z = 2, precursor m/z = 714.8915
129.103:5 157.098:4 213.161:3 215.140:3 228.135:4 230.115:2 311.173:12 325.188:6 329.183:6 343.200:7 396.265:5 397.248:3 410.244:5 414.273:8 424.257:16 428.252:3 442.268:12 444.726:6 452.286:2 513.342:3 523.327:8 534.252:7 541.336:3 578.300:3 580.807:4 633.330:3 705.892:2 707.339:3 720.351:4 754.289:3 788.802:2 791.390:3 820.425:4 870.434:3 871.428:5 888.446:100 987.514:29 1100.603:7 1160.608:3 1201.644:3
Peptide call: VGATIVPASVGNSEK
Assignment confidence: confident
PTMs: none
Calculated mass: 1427.7620 Da
Precursor mass error: +4.5 ppm
Explained intensity: 84%
Protein match: Phenylacetate-coenzyme A ligase (SAMN02745219_02829, A0A1M6KAR2)
Residues: 151-165
Measured neutral mass: 1427.768 Da
Order taken from the database: V1-G2, S9-V10, G11-K15
Fragment assignments: 129.10: a2, 157.10: b2, 213.16: int IV, 215.14: int TI, 228.14: b3, 230.12: int GAT, 311.17: b4-H2O, 329.18: b4, 343.20: int GATI, 414.27: a5, 424.26: b5-H2O, 442.27: b5, 444.73: y9 2+, 513.34: a6, 523.33: b6-H2O, 534.25: y5, 541.34: b6, 705.89: precursor-H2O 2+, 720.35: y7, 791.39: y8, 870.43: y9-H2O, 871.43: y9-NH3, 888.45: y9, 987.51: y10, 1100.60: y11, 1201.64: y12

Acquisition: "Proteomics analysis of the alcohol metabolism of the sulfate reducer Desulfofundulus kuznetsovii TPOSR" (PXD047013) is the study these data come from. Organism(s): Desulfofundulus sp. TPOSR. Sample details: strain: TPOSR (DSM 110707); genome: GCF_011393055.1; material: cells; treatment: lactate (20 mM) as electron donor; time: mid-exponential phase. Digestion enzyme: trypsin. The spectra come from Orbitrap Exploris 480, and fragmentation was by HCD.